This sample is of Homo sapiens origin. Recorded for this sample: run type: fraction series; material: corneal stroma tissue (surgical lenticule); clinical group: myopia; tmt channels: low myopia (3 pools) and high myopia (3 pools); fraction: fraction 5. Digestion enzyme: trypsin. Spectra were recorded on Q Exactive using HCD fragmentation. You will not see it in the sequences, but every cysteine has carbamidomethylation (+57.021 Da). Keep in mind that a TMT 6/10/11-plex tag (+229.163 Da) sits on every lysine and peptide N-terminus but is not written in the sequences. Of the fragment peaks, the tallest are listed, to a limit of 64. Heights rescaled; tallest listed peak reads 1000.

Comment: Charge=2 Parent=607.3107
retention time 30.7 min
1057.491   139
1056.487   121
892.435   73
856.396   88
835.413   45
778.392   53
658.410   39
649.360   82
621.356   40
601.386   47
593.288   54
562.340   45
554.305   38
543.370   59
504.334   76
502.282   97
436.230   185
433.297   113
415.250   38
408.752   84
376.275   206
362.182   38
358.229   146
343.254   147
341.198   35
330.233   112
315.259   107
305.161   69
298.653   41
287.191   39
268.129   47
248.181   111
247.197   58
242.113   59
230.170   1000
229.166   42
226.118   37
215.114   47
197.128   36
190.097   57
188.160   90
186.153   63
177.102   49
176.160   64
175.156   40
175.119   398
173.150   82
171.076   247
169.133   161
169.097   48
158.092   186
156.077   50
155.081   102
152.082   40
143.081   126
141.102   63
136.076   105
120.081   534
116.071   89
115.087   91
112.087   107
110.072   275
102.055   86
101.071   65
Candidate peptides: {"QGSFQ(deam)GGFR": "99%"}
Chemical formula: C51[13C]4H81N14[15N]O16 | Explained intensity: 46% | Cleavages seen: 7 of 8 | Observed mass: 1212.607 Da | Residues the ladder does not order: F4-Q5
Fragment ions:
101.071 Q immonium
112.087 R-NH3 immonium
120.081 F immonium
158.092 y1-NH3
175.119 y1
230.170 intact tag
305.161 y2-NH3
330.233 a1
358.229 b1
362.182 y3-NH3
415.250 b2
436.230 y4
502.282 b3
778.392 b5
835.413 b6
856.396 y8
892.435 b7